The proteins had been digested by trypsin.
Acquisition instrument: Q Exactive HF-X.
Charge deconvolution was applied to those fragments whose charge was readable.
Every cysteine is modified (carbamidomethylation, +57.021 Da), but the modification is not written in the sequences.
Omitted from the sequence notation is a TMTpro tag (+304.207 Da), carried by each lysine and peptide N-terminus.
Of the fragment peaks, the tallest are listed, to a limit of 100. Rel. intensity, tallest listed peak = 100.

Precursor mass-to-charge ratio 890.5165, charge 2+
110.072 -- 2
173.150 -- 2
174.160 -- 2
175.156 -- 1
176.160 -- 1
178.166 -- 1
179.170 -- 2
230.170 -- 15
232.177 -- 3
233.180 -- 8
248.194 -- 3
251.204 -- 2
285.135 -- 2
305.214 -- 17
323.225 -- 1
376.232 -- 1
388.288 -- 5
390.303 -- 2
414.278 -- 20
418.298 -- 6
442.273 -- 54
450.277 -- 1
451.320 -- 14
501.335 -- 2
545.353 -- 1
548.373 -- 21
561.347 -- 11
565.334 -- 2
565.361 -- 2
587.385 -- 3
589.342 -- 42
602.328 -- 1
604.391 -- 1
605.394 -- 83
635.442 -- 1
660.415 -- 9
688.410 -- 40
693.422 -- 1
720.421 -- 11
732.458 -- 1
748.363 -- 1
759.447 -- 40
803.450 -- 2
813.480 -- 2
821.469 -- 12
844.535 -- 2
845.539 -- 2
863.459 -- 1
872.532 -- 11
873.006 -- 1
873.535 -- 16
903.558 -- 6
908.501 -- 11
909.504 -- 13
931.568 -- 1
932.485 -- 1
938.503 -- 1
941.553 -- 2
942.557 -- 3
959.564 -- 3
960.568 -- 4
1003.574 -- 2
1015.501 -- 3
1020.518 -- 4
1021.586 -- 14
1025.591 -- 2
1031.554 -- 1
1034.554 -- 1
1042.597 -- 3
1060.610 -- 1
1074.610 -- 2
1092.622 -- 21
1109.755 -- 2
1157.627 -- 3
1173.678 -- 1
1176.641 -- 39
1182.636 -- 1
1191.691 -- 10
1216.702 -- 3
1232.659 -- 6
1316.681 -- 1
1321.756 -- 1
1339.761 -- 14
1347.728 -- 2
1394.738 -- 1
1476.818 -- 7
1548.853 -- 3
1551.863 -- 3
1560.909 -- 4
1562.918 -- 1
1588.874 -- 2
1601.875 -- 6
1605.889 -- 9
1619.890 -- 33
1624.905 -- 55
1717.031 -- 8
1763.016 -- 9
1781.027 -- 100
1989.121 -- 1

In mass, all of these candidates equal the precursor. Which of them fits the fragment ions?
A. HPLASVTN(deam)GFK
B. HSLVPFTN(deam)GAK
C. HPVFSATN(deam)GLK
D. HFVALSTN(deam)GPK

Answer: D

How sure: confident, 99%
Fragment ions: 451.320 (y1), 548.373 (y2), 605.394 (y3), 720.421 (y4), 821.469 (y5), 908.501 (y6), 1021.586 (y7), 1092.622 (y8), 1191.691 (y9), 442.273 (b1), 589.342 (b2), 688.410 (b3), 759.447 (b4), 872.532 (b5), 959.564 (b6), 1060.610 (b7), 1232.659 (b9), 587.385 (y3-18), 1003.574 (y7-18), 1074.610 (y8-18), 1173.678 (y9-18), 941.553 (b6-18), 1042.597 (b7-18), 1157.627 (b8-18), 414.278 (a1), 561.347 (a2), 660.415 (a3), 844.535 (a5), 931.568 (a6), 110.072 (imm. H), 305.214 (whole tag), 909.504 (y6+i)